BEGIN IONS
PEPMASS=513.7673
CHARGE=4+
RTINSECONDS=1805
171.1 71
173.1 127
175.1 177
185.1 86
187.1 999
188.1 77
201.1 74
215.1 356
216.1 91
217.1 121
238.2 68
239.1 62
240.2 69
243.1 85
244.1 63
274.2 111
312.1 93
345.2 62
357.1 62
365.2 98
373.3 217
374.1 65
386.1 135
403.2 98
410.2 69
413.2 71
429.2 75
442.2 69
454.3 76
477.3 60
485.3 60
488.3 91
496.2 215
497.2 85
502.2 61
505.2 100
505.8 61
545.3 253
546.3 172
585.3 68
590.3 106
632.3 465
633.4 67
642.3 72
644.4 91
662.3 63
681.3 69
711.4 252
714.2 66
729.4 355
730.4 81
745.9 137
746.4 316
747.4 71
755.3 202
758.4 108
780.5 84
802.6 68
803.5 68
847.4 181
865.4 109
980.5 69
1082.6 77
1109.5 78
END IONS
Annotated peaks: 175.1 y1, 187.1 a2, 215.1 b2, 274.2 y2, 365.2 y7++, 373.3 y3, 374.1 y3 iso1, 403.2 a4, 413.2 b4-H2O, 488.3 y4, 545.3 y5, 632.3 y6, 633.4 y6 iso1, 662.3 b11++, 729.4 y7, 730.4 y7 iso1, 755.3 y13++, 802.6 y14-H2O++
Best hit: TLESIYDRTPFPSGDVVR
Conf.: very high, 99%
Alternative assignments: none
Modified residues: none | Elemental formula: C91H142N24O30 | Mass error: +3.8 ppm | Backbone bonds with an ion: 9 of 17 | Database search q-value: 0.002 | Protein's organism: Chlamydomonas reinhardtii | Measured neutral mass: 2051.040 Da | Residues whose order the peaks leave open: T1-L2, E3-I5, Y6-F11

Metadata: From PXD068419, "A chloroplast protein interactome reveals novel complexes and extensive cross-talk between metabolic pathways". Sample organism: Chlamydomonas reinhardtii. Protein digestion was performed with trypsin. The peptides were measured on Orbitrap Fusion Lumos. Low-resolution MS/MS; allow 0.5 m/z on fragment masses.